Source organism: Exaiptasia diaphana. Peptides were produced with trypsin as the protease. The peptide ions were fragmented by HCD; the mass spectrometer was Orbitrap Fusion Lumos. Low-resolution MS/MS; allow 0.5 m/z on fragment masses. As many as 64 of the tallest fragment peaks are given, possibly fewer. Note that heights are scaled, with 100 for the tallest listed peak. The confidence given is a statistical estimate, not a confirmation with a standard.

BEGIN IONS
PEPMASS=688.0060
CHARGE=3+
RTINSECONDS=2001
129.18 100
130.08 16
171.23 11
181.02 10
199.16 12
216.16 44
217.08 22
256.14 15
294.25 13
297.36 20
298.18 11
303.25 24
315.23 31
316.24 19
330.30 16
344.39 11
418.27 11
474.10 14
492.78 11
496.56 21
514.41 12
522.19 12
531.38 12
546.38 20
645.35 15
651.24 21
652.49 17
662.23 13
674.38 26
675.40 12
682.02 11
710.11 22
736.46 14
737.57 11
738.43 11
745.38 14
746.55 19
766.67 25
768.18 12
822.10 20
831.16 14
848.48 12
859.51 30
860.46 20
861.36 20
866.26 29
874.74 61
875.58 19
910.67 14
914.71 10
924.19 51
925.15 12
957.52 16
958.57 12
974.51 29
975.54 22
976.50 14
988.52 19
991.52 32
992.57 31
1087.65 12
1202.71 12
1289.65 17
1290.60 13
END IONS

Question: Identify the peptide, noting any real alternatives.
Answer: SKVSELESDLDNAQQDRK (almost certain, 99%)

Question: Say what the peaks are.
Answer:
* 129.18 = y1-H2O
* 199.16 = b2-NH3
* 216.16 = b2
* 303.25 = y2
* 315.23 = b3
* 418.27 = y3
* 531.38 = b5
* 546.38 = y4
* 645.35 = y11++
* 674.38 = y5
* 675.40 = y5 isotope
* 682.02 = precursor-H2O+++
* 710.11 = y12++
* 745.38 = y6
* 766.67 = y13++
* 822.10 = y14-H2O++
* 831.16 = y14++
* 859.51 = y7
* 874.74 = y15++
* 924.19 = y16++
* 957.52 = y8-NH3 or b9-H2O
* 974.51 = y8
* 1087.65 = y9
* 1202.71 = y10
* 1289.65 = y11
* 1290.60 = y11 isotope

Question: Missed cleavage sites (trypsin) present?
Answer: n = 2; after K2 and R17.

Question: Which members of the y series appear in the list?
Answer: y2, y3, y4, y5, y6, y7, y8, y9, y10, y11, y12, y13, y14, y15 and y16.

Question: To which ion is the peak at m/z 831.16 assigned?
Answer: The annotation at m/z 831.16 is y14++, which stands for the last 14 residues (ELESDLDNAQQDRK), charge 2+.